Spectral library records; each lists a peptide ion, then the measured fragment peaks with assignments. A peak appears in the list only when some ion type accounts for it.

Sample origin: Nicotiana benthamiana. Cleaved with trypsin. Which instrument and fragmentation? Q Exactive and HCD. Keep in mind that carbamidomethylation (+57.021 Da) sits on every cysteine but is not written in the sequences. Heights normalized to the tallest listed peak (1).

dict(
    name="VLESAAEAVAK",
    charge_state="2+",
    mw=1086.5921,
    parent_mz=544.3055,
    mz=np.array([171.11,185.16,201.12,213.16,215.14,242.15,243.13,317.22,388.26,588.34,659.38,746.40,857.43,875.45,988.53]),
    h=np.array([0.20,1.00,0.12,0.48,0.18,0.09,0.16,0.16,0.14,0.15,0.11,0.52,0.13,0.83,0.18]),
    assignment=["internal AV","a2","y2-NH3","b2","internal LE-CO","internal AVA","internal LE","y3","y4","y6","y7","y8","y9-H2O","y9","y10"]
)
Conf.: 0.99